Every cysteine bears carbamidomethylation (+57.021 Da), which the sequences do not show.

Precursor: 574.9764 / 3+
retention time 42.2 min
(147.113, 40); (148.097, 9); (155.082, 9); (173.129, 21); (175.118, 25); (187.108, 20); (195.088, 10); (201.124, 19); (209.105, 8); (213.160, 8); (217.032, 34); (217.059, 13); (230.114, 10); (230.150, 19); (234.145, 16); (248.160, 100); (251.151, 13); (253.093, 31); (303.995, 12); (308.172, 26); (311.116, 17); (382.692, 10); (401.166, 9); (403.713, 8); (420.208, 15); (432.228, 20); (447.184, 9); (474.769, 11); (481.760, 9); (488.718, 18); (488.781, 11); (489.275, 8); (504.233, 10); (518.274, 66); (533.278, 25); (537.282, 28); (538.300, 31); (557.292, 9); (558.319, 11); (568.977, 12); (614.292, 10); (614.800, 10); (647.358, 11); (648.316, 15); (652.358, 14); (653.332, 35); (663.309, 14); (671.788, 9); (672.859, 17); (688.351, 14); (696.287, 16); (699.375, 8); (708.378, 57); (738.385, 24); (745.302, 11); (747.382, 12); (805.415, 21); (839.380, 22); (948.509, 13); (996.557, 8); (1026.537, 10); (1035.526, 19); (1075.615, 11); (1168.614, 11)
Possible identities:
1) LGHANDRVIVLDGDTK (99%)
Formula: C73H123N23O25
Backbone bonds with an ion: 12 of 15
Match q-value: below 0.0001
From protein: Transketolase-like protein 1 (TKTL1, Q2NL26)
Position in protein: 302-317
Observed mass: 1721.907 Da
Order not shown by the fragments: N5-D6, L11-D12, G13-D14
Fragment matches: 147.113 is y(1) | 230.150 is y(2)-H2O | 248.160 is y(2) | 308.172 is b(3) | 382.692 is b(7)²⁺ | 401.166 is internal LDGD | 420.208 is y(4) | 432.228 is b(8)²⁺ | 518.274 is y(14)³⁺ | 537.282 is y(15)³⁺ | 538.300 is b(10)²⁺ | 558.319 is y(10)²⁺ | 568.977 is precursor-H2O³⁺ | 648.316 is y(6) | 652.358 is b(12)²⁺ | 672.859 is y(12)²⁺ | 699.375 is y(13)-H2O²⁺ | 708.378 is y(13)²⁺ | 738.385 is b(14)²⁺ | 747.382 is y(7) | 805.415 is y(15)²⁺ | 1075.615 is b(10)

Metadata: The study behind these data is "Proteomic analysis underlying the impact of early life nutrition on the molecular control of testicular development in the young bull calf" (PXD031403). The origin of the sample is Bos taurus. Experimental condition: material: testes parenchyma. Digestion of the proteins employed trypsin. Instrument used: Q Exactive. Fragmentation used: HCD.